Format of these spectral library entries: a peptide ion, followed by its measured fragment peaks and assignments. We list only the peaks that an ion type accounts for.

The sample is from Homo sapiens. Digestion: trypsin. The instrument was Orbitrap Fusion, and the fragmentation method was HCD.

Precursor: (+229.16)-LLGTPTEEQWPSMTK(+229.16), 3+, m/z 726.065
(1384.7279 6) = b10
(1198.6510 40) = b9
(1170.6520 8) = a9
(1070.5935 18) = b8
(978.5308 8) = y6
(941.5493 17) = b7
(812.5063 13) = b6
(792.4487 100) = y5
(774.4369 6) = y5-H2O
(695.3948 25) = y4
(614.4075 41) = b4
(608.3643 14) = y3
(585.2517 5) = PTEEQ internal
(513.3600 5) = b3
(477.3227 17) = y2
(456.3380 6) = b2
(396.7279 13) = y5++
(376.2753 20) = y1
(343.2541 6) = b1
(230.1700 17) = whole tag
(185.0921 6) = PS internal
(159.0915 41) = immonium W
(102.0549 6) = immonium E
Match confidence: high

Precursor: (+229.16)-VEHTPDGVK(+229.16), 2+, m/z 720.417
(1111.5946 16) = y8
(1093.5862 6) = y8-H2O
(1064.5571 9) = b8
(982.5520 22) = y7
(908.4680 46) = b6
(890.4560 4) = b6-H2O
(845.4933 30) = y6
(744.4458 100) = y5
(711.4125 41) = p-H2O++
(696.3881 51) = b4
(668.3950 11) = a4
(647.3894 4) = y4
(595.3405 33) = b3
(567.3441 10) = a3
(532.3656 79) = y3
(458.2810 41) = b2
(430.2862 7) = a2
(376.2755 27) = y1
(329.2383 26) = b1
(301.2434 12) = a1
(230.1701 42) = whole tag
Match confidence: high